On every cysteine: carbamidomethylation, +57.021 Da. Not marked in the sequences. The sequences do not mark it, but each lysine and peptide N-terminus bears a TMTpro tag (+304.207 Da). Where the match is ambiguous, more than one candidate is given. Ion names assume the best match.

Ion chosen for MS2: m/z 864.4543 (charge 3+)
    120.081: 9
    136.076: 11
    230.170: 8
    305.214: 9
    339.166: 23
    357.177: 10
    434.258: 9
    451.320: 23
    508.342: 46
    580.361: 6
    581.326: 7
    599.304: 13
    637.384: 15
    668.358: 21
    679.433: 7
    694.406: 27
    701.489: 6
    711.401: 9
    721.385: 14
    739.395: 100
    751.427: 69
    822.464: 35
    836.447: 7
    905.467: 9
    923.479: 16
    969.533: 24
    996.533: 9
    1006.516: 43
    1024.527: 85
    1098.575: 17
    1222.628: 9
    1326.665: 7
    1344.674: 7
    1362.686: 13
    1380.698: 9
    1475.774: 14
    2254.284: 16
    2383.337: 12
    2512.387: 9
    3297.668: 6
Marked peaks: b4 at 739.40; b7 at 1024.53; y5 at 751.43; y2 at 508.34; b7-H2O at 1006.52; y6 at 822.46; y4 at 694.41; y7 at 969.53; y1 at 451.32; b3 at 668.36; y8 at 1098.58; b6 at 923.48; y3 at 637.38; b12-H2O at 1475.77; b4-H2O at 721.39; PTGTLE internal at 599.30; b11-H2O at 1362.69; APST internal at 357.18; b9 at 1222.63; a4 at 711.40; b11 at 1380.70; b1 at 434.26; b6-H2O at 905.47; immonium F at 120.08; tag ion at 305.21; a7 at 996.53; b5 at 836.45; b2 at 581.33
Call: EFSAPSTPTGTLEFAGGEGK
Probability correct: 0.99
PTMs: only the fixed ones; Molecular formula: C103[13C]14H181N23[15N]4O38; Monoisotopic mass: 2590.3412 Da; Precursor error: -0.0 ppm; Bond coverage: 17 of 19; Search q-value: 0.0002; Neutral mass: 2590.341 Da

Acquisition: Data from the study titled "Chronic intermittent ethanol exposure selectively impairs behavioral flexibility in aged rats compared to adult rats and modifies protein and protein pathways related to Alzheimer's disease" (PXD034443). Biological source: Rattus norvegicus. Recorded for this sample: material: hippocampus; time: young adult (8 weeks old at start); tmt mix: ethanol gavage and water gavage rats; fraction: 22. Peptides were generated by digestion with trypsin. Instrument of acquisition: Q Exactive HF.